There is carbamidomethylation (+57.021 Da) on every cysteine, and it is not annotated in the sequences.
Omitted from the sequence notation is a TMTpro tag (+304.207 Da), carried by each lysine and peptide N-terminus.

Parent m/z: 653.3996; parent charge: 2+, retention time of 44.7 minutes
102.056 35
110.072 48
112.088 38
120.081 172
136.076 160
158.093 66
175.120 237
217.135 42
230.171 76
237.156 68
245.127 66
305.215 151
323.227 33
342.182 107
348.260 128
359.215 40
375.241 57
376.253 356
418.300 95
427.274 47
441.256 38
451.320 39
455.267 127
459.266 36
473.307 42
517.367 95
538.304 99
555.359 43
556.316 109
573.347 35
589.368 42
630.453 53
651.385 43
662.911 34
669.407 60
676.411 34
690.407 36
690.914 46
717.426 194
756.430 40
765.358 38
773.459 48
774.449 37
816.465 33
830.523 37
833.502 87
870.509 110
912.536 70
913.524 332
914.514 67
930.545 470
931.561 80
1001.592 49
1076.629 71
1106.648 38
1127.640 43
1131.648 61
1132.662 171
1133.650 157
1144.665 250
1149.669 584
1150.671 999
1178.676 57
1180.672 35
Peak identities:
  175.120 y1 +R
  375.241 y3 +LS
  589.368 y5 +LT
  833.502 y7 +PF
  930.545 y8 +P
  376.253 b1 +A
  473.307 b2 +P
  717.426 b4 +PF
  830.523 b5 +L
  931.561 b6 +T
  158.093 y1-NH3
  245.127 y2-NH3
  816.465 y7-NH3
  912.536 y8-H2O
  913.524 y8-NH3
  348.260 a1
  342.182 int PPF
  455.267 int PPFL
  459.266 int PFLT
  556.316 int PPFLT
  112.088 Imm-R-NH3
  120.081 Imm-F
  305.215 tag ion
ID: APPFLTLSR
Probability correct: 98%
PTMs: only the fixed ones | Formula: C55[13C]7H101N13[15N]2O15 | Theoretical neutral mass: 1304.7777 Da | Precursor error: +5.3 ppm | Share of listed intensity explained: 42% | Bond coverage: 6 of 8 | Source protein: Potassium voltage-gated channel subfamily B member 2 (Kcnb2, A6H8H5) | Taxon: Mus musculus | Observed mass: 1304.785 Da | Stretches of unproven order: P3-F4, L7-S8

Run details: The analysed material came from Mus musculus. Sample details: material: medial prefrontal cortex. Proteins were proteolysed with trypsin. For these measurements the instrument was Orbitrap Fusion Lumos.